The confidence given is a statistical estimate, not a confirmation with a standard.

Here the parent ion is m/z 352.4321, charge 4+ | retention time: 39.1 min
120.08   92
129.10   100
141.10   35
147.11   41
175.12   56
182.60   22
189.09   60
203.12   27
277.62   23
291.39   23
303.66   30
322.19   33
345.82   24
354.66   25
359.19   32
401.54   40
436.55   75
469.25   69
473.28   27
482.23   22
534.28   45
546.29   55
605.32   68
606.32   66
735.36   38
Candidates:
1. VSEKDIEHFFR [confident]
PTMs: none
Bonds covered: 7 of 10
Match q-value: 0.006
Measured neutral mass: 1405.699 Da
Assigned peaks: 120.08 is imm(F), 175.12 is y1, 303.66 is y4^2+, 322.19 is y2, 436.55 is y10^3+, 469.25 is y3, 546.29 is y8^2+, 606.32 is y4, 735.36 is y5

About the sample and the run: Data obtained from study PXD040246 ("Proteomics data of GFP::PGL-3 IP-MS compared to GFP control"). In terms of species, the sample is from Caenorhabditis elegans. Sample details: material: embryos; treatment: heat stress (26 °C); extract: GFP-Trap immunoprecipitation. The proteins underwent trypsin digestion. Fragment spectra were generated by HCD and measured on Orbitrap Exploris 480.